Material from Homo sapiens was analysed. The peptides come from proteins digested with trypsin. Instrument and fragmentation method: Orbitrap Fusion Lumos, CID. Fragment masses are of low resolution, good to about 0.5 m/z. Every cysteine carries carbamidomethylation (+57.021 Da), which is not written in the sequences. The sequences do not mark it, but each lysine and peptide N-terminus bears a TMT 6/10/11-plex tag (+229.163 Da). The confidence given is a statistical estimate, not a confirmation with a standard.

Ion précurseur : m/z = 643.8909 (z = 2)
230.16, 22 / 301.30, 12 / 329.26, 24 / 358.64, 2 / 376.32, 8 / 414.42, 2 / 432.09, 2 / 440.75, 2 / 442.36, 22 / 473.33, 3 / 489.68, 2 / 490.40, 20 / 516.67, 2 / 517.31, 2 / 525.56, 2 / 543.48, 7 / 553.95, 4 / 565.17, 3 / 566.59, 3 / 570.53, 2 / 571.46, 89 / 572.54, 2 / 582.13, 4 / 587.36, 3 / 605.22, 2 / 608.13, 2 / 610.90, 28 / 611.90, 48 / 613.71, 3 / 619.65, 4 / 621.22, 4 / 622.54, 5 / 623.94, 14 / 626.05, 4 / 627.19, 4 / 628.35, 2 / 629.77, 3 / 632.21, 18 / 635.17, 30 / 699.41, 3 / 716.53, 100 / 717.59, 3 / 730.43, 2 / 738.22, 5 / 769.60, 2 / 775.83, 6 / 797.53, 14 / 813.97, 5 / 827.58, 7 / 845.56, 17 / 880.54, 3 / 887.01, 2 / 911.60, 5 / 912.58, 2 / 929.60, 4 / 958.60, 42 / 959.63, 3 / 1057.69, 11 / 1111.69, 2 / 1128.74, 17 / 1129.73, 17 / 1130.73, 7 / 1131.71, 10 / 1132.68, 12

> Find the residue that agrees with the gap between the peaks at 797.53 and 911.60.
The gap comes to 114.07. The residue that fits is asparagine (N), residue mass 114.04.

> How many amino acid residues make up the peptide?
It has 7 residues.

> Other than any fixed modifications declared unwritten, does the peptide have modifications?
No, none.

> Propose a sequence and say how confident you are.
VLEPENK (99%)

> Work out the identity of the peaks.
376.32 → y1
490.40 → y2
716.53 → y4
845.56 → y5
958.60 → y6
329.26 → b1
442.36 → b2
571.46 → b3
797.53 → b5
911.60 → b6
473.33 → y2-NH3
699.41 → y4-NH3
827.58 → y5-H2O
301.30 → a1
414.42 → a2
543.48 → a3
635.17 → parent-H2O^2
572.54 → b3 13C
717.59 → y4 13C
912.58 → b6 13C
959.63 → y6 13C

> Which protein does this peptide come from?
Remodeling and spacing factor 1 (RSF1, Q96T23), residues 752 to 758.

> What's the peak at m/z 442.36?
For m/z 442.36, the assignment is b2: the first 2 residues (VL), charge 1+.

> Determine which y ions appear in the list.
y1, y2, y4, y5 and y6.